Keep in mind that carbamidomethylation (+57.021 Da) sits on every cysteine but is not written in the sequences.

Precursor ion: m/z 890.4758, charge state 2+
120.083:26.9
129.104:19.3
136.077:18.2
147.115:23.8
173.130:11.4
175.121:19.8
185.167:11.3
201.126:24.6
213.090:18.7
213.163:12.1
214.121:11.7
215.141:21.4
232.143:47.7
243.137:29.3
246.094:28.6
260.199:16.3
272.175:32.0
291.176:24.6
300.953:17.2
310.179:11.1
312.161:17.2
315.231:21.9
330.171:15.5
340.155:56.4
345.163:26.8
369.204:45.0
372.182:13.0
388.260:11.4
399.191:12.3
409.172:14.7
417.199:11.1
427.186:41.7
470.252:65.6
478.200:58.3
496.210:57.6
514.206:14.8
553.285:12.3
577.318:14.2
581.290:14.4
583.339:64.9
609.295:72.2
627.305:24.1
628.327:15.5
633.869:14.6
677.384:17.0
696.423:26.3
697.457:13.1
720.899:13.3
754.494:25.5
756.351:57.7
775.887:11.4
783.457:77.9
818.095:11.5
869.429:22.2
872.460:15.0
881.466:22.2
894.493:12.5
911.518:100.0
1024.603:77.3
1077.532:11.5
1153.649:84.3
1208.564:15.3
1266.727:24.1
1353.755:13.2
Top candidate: [Gln->pyro-Glu]-QDLSSLEIQSILTHGR
Estimated confidence: almost certain
Calculated monoisotopic mass: 1778.9163 Da
Intensity explained: 68%
Backbone bonds with an ion: 13 of 15
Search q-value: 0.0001
Protein match: DNA-directed RNA polymerase subunit alpha C-terminal domain-containing protein (RAK27_13110, A0AAW9K770)
Position in protein: 134-149
Species: Carnobacterium maltaromaticum
Annotated peaks: 173.130 internal LS-CO | 175.121 y1 | 201.126 internal LS | 215.141 internal LT | 232.143 y2 | 243.137 internal LE | 312.161 a3 | 330.171 internal SLE | 340.155 b3 | 369.204 y3 | 399.191 a4 | 409.172 b4-H2O | 427.186 b4 | 470.252 y4 | 496.210 b5-H2O | 577.318 y10++ | 583.339 y5 | 609.295 b6-H2O | 627.305 b6 | 633.869 y11++ | 677.384 y12++ | 696.423 y6 | 720.899 y13++ | 756.351 b7 | 783.457 y7 | 869.429 b8 | 881.466 precursor-H2O++ | 894.493 y8-NH3 | 911.518 y8 | 1024.603 y9 | 1153.649 y10 | 1266.727 y11 | 1353.755 y12

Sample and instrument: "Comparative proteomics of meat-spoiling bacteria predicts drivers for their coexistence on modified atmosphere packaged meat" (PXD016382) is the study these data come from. Conditions of this sample: material: bacterial cells; medium: meat simulation medium; time: exponential growth phase. The proteins were cleaved with trypsin. Fragmentation by HCD; spectra measured on Q Exactive HF-X.